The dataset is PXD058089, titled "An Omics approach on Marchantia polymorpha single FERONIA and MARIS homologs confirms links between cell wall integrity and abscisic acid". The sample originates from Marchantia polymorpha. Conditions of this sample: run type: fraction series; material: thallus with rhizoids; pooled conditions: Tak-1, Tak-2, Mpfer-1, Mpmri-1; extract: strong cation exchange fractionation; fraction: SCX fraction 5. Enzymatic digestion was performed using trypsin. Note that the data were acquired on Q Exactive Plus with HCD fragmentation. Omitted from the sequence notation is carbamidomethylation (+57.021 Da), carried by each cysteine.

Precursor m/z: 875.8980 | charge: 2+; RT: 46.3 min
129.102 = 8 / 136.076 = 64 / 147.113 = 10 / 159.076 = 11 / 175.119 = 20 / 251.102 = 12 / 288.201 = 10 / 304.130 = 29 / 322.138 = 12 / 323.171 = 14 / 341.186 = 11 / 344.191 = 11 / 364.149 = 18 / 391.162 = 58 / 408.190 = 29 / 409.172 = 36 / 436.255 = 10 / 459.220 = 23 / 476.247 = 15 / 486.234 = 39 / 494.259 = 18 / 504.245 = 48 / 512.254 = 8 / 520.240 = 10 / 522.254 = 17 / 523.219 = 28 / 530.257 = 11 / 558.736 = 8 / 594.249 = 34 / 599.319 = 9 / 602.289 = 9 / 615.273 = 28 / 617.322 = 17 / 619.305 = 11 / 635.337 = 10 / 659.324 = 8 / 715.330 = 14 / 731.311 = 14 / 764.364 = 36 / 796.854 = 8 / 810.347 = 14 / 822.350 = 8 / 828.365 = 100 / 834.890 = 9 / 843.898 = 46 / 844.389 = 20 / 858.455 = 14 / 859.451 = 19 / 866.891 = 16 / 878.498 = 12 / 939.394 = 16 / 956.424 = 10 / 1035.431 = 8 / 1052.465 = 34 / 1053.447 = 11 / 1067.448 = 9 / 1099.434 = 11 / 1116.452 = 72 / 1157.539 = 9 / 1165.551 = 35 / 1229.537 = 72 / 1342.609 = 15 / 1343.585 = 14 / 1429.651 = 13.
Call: GTYSIICQPHAN(deam)GGM(ox)K (99%)
PTMs: deamidation on N12 and oxidation on M15 | Calculated monoisotopic mass: 1749.7814 Da | Mass error: +0.0 ppm | Measured neutral mass: 1749.781 Da | Order taken from the database: G1-T2, G13-M15
Ions assigned:
129.102  y1-H2O
136.076  imm(Y)
147.113  y1
159.076  b2
251.102  internal-YS
304.130  b3-H2O
322.138  b3
344.191  y4-CH4SO
391.162  b4-H2O
408.190  y4
409.172  b4
459.220  y5-CH4SO
494.259  a5
504.245  b5-H2O
522.254  b5
523.219  y5
530.257  y6-CH4SO
558.736  y10++
594.249  y6
615.273  y11++
617.322  b6-H2O
635.337  b6
715.330  y13++
731.311  y7
764.364  y8-CH4SO
796.854  y14++
828.365  y8
843.898  parent-CH4SO++
866.891  parent-H2O++
939.394  y9-NH3
956.424  y9
1099.434  y10-NH3
1116.452  y10
1157.539  b10
1229.537  y11
1342.609  y12
1429.651  y13